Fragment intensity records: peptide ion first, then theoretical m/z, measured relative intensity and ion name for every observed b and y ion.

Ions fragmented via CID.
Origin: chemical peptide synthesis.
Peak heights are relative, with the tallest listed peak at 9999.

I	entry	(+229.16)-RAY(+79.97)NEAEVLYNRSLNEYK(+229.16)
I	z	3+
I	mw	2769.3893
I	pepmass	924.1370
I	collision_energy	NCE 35
mass rel_int Annotation
814.381 9999 b4+
1193.070 7699 y17++
895.509 5297 y5+
539.339 4599 y2+
764.920 4599 y10++
1143.503 4499 b7+
1116.536 4399 b16++
914.494 4099 y13++
982.541 3999 y6+
572.255 3701 b7++
376.276 3300 y1+
708.378 3100 y9++
782.425 3000 y4+
878.975 2700 y12++
943.424 2500 b5+
1242.572 2500 b8+
700.338 2199 b3+
759.863 2199 b10++
979.015 1800 y14++
668.382 1700 y3+
1157.551 1700 y16++
1052.015 1600 b15++
1198.068 1600 b17++
626.846 1500 y8++
1252.685 1500 y8+
994.993 1400 b14++
1014.461 1300 b6+
621.789 1200 b8++
1036.036 1200 y15++
386.271 1100 b1+
472.215 1100 b5++
569.825 1000 y7++
678.332 1000 b9++
1355.656 1000 b9+
816.885 900 b11++
938.451 900 b13++
457.308 700 b2+
507.734 600 b6++
1528.832 500 y10+
1138.642 400 y7+
1518.719 400 b10+
1415.748 200 y9+
407.694 100 b4++
1627.901 100 y11+
1827.980 100 y13+

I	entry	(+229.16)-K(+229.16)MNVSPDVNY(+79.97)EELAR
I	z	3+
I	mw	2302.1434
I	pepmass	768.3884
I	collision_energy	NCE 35
mass rel_int Annotation
736.327 9999 y12++
615.849 5200 b7++
509.810 4199 b5++
1073.466 3501 y8+
416.759 2099 b3++
466.294 1800 b4++
1285.546 1700 y10+
972.963 1500 b12++
643.277 1300 y10++
974.398 1200 y7+
1018.612 1100 b5+
665.384 1000 b8++
722.405 1000 b9++
1029.505 900 b13++
1065.023 900 b14++
617.325 800 y5+
359.240 700 y3+
908.441 700 b11++
488.283 600 y4+
931.580 600 b4+
1372.578 600 y11+
1188.493 500 y9+
558.336 400 b6++
686.793 400 y11++
832.512 400 b3+
860.355 400 y6+
487.703 300 y7++
843.920 300 b10++
246.156 200 y2+
294.218 200 b1++
587.428 200 b1+
594.750 100 y9++
718.469 100 b2+

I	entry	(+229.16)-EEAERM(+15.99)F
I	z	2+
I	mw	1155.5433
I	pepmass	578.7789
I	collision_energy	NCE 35
mass rel_int Annotation
422.722 9999 b5++
488.255 5585 b2+
688.335 5439 b4+
496.239 5000 b6++
469.223 2942 y3+
559.292 2500 b3+
669.302 2059 y5+
359.213 1911 b1+
798.345 1177 y6+
313.122 1030 y2+
844.436 1030 b5+
598.265 441 y4+
166.086 294 y1+
399.676 294 y6++
299.636 147 y4++

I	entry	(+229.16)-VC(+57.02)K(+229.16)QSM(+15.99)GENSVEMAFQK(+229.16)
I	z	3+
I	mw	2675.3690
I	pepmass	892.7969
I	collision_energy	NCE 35
mass rel_int Annotation
722.440 9999 y4+
651.403 8568 y3+
853.480 8568 y5+
912.455 8568 b12++
982.523 8568 y6+
1013.494 7143 b14++
977.975 5712 b13++
798.400 4284 b10++
847.934 4284 b11++
376.276 2856 y1+
504.334 2856 y2+
697.862 2856 b8++
754.884 2856 b9++
1174.576 2856 y16++
1282.666 2856 y9+
487.797 1428 b4++
531.312 1428 b5++
846.527 1428 b3+
1081.591 1428 y7+
1087.028 1428 b15++
1168.623 1428 y8+